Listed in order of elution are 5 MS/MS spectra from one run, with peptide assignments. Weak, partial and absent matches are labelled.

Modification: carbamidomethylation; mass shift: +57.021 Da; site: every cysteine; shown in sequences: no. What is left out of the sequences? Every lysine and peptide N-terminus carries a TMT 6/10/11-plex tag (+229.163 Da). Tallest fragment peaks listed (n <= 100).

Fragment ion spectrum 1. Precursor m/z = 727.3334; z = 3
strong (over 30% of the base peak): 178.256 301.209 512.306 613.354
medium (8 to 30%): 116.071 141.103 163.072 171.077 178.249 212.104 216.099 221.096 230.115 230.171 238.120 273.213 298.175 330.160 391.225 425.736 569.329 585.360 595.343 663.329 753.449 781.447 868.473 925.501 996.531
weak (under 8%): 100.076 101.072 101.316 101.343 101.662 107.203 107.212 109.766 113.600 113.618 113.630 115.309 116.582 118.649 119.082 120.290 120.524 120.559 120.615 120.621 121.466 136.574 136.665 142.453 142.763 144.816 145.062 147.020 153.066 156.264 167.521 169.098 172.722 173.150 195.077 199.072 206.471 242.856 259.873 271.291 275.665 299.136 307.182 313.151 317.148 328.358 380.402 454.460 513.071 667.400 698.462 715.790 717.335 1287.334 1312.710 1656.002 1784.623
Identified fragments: y2 (163.072), b1 (301.209), b3 (512.306), b4 (613.354), b6 (781.447), b7 (868.473), b8 (925.501), b9 (996.531), y2-H2O (145.062), b4-H2O (595.343), a1 (273.213), a4 (585.360), a6 (753.449), internal ASG (216.099), internal SQT-H2O (299.136), internal PNT (313.151), internal SQT (317.148), imm(Q) (101.072), whole tag (230.171)
Plausible peptides:
- APNTPASGANGDGSM(ox)SQTQSG, probability 90%
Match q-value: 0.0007

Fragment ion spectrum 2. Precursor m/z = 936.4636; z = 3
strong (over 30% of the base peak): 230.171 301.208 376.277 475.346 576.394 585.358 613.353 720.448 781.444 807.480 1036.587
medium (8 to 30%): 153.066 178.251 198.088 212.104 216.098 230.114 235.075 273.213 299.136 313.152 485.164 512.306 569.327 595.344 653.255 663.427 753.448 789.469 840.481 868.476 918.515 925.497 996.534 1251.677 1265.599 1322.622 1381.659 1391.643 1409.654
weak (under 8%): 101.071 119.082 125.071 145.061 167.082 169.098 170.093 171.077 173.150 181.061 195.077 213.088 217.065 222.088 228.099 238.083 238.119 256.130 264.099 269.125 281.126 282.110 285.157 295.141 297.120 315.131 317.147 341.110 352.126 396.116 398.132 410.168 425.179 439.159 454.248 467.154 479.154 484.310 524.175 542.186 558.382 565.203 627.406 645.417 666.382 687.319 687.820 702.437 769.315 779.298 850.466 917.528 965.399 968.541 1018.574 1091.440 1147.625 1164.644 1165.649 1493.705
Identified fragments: y1 (376.277), y2 (475.346), y3 (576.394), y4 (663.427), y5 (720.448), y6 (807.480), y8 (1036.587), y9 (1164.644), y10 (1251.677), b1 (301.208), b3 (512.306), b4 (613.353), b6 (781.444), b7 (868.476), b8 (925.497), b9 (996.534), b12 (1265.599), b13 (1322.622), b14 (1409.654), y3-H2O (558.382), y4-H2O (645.417), y5-H2O (702.437), y6-H2O (789.469), y7-H2O (917.528), y7-NH3 (918.515), y8-H2O (1018.574), y9-NH3 (1147.625), b4-H2O (595.344), b7-H2O (850.466), b14-H2O (1391.643), a1 (273.213), a3 (484.310), a4 (585.358), a6 (753.448), a7 (840.481), a9 (968.541), a14 (1381.659), internal SG (145.061), internal PA (169.098), internal NT-H2O (198.088), internal PN (212.104), internal NT (216.098), internal SM(ox)-H2O (217.065), internal QT (230.114), internal SM(ox) (235.075), internal PAS-H2O (238.119), internal PAS (256.130), internal PNT-H2O (295.141), internal SQT-H2O (299.136), internal PNT (313.152), internal SQT (317.147), internal AN(-nh3)GD (341.110), imm(Q) (101.071), whole tag (230.171), y9 isotope (1165.649)
Plausible peptides:
- APNTPASGAN(-nh3)GDGSM(ox)SQTQSGSTVK, probability 70%
- another sequence or form, probability 30%

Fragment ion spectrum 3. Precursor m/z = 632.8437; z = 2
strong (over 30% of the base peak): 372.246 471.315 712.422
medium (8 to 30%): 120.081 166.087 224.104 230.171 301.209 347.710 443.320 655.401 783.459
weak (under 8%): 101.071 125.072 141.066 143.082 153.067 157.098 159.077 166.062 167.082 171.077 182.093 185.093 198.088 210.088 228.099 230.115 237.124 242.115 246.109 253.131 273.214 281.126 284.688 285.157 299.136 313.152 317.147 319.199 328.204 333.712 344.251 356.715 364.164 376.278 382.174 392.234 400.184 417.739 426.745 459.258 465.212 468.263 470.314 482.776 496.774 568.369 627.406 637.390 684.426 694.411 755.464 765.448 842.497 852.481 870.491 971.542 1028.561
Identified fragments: y1 (166.087), y2 (237.124), b1 (301.209), b2 (372.246), b3 (471.315), b4 (568.369), b5 (655.401), b6 (712.422), b7 (783.459), b8 (870.491), b9 (971.542), b10 (1028.561), b5-H2O (637.390), b6-H2O (694.411), b7-H2O (765.448), b8-H2O (852.481), a1 (273.214), a2 (344.251), a3 (443.320), a5 (627.406), a6 (684.426), a7 (755.464), a8 (842.497), internal AS-H2O (141.066), internal PS-CO (157.098), internal AS (159.077), internal PS-H2O (167.082), internal PS (185.093), internal PSG-H2O (224.104), internal STG-H2O (228.099), internal TGA (230.115), internal PSG (242.115), internal STG (246.109), internal PSGA (313.152), internal GAST (317.147), internal PSGAS (400.184), imm(F) (120.081), whole tag (230.171)
Plausible peptides:
- AAVPSGASTGAF, probability 99%
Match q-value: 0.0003

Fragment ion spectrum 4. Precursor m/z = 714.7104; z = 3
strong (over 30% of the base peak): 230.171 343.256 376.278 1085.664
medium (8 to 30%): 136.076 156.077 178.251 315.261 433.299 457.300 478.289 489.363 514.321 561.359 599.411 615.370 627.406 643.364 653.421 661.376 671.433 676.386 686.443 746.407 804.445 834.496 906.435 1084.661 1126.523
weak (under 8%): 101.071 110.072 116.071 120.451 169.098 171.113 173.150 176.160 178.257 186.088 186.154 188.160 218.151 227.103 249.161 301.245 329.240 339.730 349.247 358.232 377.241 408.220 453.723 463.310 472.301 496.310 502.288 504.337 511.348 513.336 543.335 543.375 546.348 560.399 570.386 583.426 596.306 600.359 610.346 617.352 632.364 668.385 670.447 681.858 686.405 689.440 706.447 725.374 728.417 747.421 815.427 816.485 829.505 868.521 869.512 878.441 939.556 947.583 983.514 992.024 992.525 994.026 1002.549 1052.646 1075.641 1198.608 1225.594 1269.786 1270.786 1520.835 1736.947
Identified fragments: y1 (376.278), y2 (433.299), y3 (504.337), y4 (561.359), y5 (676.386), y6 (747.421), y7 (804.445), b1 (377.241), b2 (478.289), b4 (632.364), b5 (746.407), b6 (906.435), b8 (1126.523), b9 (1225.594), a1 (349.247), a6 (878.441), internal GAG (186.088), imm(Y) (136.076), whole tag (230.171)
Plausible peptides:
- FTPGNCYGVIGAN(deam)GAGK, probability 99%
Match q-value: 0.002

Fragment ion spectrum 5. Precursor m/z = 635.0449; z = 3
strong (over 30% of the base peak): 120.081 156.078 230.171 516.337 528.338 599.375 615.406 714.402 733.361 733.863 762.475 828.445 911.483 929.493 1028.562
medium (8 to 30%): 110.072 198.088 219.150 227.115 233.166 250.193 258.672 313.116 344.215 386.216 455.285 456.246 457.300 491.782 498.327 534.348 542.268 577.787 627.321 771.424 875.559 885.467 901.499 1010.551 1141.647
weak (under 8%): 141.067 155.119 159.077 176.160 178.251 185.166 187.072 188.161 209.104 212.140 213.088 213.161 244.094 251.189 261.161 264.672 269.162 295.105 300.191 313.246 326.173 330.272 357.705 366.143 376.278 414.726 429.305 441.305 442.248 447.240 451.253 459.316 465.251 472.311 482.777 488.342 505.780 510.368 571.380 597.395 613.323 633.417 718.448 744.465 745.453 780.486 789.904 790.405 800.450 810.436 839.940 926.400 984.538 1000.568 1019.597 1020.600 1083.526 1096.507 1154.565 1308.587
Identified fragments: none made
Plausible peptides: not identified

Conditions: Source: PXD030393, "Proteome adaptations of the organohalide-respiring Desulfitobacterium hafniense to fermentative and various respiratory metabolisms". The sample was prepared from Desulfitobacterium hafniense DCB-2. Desulfitobacterium hafniense strain DCB-2 was grown in six conditions (pyruvate fermentation and five respiratory combinations of electron donors: pyruvate, lactate, H2; and acceptors: fumarate, the organohalide 3-chloro-4-hydroxyphenylacetate) to identify proteins linked to each energy metabolism. Triplicate cultures (18 samples) were split over two TMT10plex sets with a pooled bridge channel, each set fractionated into 12 OFF-Gel fractions. Recorded for this sample: strain: DCB-2; material: cells; extract: OFF-Gel peptide fraction; fraction: 06. Cleavage enzyme: trypsin. Peptides were fragmented with HCD and the spectra were recorded on Orbitrap Fusion Lumos.